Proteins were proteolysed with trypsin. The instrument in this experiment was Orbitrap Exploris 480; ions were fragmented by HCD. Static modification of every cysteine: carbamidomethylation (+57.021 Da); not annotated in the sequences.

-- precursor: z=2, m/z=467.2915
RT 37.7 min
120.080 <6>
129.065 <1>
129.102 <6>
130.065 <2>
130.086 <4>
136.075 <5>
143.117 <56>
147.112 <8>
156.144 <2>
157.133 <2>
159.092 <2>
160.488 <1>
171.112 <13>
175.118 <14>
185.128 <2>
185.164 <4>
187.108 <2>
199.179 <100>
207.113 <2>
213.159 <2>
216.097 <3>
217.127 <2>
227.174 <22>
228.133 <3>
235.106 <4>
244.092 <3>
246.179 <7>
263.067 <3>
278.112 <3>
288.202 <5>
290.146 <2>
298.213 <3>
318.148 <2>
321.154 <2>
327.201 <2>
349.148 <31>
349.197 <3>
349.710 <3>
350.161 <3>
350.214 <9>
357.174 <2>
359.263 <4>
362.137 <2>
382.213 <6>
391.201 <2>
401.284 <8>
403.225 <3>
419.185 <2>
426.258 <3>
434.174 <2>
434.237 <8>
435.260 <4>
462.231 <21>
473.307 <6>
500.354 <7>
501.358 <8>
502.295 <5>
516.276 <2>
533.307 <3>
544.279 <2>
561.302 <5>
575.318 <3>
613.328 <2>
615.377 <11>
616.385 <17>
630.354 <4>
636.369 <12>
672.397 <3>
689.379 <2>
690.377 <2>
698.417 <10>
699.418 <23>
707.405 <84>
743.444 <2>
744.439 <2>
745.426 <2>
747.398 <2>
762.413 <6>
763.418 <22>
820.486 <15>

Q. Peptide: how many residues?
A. A total of 8 residues.

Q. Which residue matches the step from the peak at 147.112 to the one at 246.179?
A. A residue mass of 99.068, that of valine (V), matches the observed gap of 99.067.

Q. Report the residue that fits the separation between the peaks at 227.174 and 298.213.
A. It works out to 71.039, which fits alanine (A) (residue mass 71.037).

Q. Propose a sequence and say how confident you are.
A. LIAYNLVK
Posterior probability: 99%

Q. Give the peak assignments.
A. 147.112 = y1, 246.179 = y2, 359.263 = y3, 473.307 = y4, 636.369 = y5, 707.405 = y6, 820.486 = y7, 227.174 = b2, 298.213 = b3, 575.318 = b5, 129.102 = y1-H2O, 130.086 = y1-NH3, 690.377 = y6-NH3, 199.179 = a2, 157.133 = IA-CO internal, 185.128 = IA internal, 185.164 = LV-CO internal, 207.113 = AY-CO internal, 213.159 = LV internal, 228.133 = NL internal, 235.106 = AY internal, 278.112 = YN internal, 327.201 = NLV internal, 349.148 = AYN internal, 462.231 = IAYN internal, 136.075 = Y immonium

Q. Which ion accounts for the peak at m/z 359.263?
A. m/z 359.263: y3, the last 3 residues (LVK), charge 1+.

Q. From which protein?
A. Small RNA 2'-O-methyltransferase (henn-1, P34283), residues 340 to 347.